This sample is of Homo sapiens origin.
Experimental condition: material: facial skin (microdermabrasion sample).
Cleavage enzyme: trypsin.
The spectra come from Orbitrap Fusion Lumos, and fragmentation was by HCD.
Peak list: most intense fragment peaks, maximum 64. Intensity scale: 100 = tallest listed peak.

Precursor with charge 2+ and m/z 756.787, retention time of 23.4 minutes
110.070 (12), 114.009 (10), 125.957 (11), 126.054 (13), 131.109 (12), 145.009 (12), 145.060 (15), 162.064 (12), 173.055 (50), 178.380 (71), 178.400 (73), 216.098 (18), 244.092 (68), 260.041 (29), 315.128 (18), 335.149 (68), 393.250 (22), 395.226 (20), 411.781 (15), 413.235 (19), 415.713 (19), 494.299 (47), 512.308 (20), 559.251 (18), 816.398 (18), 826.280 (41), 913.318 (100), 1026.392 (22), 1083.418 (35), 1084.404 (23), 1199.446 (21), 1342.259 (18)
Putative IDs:
#1 DGAADGLSSEC[Carbamidomethyl]DC[Carbamidomethyl]R 99%
Modifications: carbamidomethylation on C11 and carbamidomethylation on C13
Theoretical neutral mass: 1511.5617 Da
Cleavages seen: 8 of 13
Protein's organism: Homo sapiens
Order not shown by the fragments: D1-G2, S9-D12, C13-R14
Peak labels: {"913.318": "y7", "244.092": "b3", "335.149": "y2", "173.055": "b2", "826.280": "y6", "1083.418": "y9", "1026.392": "y8", "216.098": "a3", "315.128": "b4", "145.060": "a2"}